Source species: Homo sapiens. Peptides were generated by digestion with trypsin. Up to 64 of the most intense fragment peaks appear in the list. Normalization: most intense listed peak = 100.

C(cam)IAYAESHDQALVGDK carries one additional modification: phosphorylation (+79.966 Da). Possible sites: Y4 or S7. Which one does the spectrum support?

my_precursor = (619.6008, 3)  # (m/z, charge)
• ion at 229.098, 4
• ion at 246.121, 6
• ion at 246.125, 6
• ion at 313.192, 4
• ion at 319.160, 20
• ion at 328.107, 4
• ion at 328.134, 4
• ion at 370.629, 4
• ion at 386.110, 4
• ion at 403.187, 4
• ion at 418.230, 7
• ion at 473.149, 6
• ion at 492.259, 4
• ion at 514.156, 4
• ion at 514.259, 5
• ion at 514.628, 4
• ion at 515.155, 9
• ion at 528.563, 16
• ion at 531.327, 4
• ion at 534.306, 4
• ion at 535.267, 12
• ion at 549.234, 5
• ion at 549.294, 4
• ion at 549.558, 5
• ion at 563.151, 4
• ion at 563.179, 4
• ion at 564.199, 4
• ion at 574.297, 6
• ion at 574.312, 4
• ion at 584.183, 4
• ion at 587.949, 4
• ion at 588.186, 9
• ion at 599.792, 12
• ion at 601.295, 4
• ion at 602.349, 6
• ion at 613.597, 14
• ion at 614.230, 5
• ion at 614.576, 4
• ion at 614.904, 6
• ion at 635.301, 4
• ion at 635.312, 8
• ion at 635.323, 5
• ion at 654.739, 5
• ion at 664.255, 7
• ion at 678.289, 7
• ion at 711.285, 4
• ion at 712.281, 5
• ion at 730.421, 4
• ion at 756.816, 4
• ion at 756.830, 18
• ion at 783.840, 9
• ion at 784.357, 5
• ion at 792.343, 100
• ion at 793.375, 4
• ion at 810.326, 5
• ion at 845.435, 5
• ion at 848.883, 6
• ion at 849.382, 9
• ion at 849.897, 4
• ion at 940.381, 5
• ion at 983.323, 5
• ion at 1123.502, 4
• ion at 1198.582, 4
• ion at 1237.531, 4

Y4 accounts for y10 2+ at 535.267, b4 at 588.186 and y11 2+ at 599.792, which S7 cannot do. Result: site Y4, C(cam)IAY(ph)AESHDQALVGDK.

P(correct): 99%
Assignments: a2 at 246.13, y3 at 319.16, int(AY(ph)A) at 386.11, y4 at 418.23, int(AY(ph)AE) at 515.16, y14 3+ at 528.56, y10 2+ at 535.27, b9 2+ at 564.20, b4 at 588.19, y11 2+ at 599.79, y6 at 602.35, parent-H2O 3+ at 613.60, y12 2+ at 635.31, b11-H2O 2+ at 654.74, b12-H2O 2+ at 711.29, y7 at 730.42, y13 2+ at 756.82, y14-NH3 2+ at 783.84, y14 2+ at 792.34, y8 at 845.44, y15 2+ at 848.88, y15 2+ iso1 at 849.38, y11 at 1198.58